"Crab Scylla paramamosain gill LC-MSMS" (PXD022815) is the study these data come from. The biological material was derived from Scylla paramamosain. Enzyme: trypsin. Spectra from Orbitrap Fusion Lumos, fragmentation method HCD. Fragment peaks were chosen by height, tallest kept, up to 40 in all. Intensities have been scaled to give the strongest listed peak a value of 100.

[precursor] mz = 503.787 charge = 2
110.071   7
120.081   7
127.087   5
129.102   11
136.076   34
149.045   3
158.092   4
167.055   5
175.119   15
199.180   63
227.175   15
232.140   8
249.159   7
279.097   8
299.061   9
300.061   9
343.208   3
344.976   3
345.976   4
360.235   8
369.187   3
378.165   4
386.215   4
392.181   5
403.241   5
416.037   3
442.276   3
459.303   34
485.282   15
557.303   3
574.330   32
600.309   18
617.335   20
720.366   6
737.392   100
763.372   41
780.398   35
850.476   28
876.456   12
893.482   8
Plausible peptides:
#1 (+43.01)-ILYDVKGR (prob. 0.30)
#2 something else (prob. 0.70)
Measured neutral mass: 1005.559 Da
Annotation: 175.119 y1 +R; 232.140 y2 +G; 360.235 y3 +K; 459.303 y4 +V; 574.330 y5 +D; 737.392 y6 +Y; 850.476 y7 +L; 158.092 y1-NH3; 343.208 y3-NH3; 442.276 y4-NH3; 557.303 y5-NH3; 720.366 y6-NH3; 129.102 a1; 279.097 internal-YD; 378.165 internal-YDV; 392.181 internal-LYD; 136.076 Imm-Y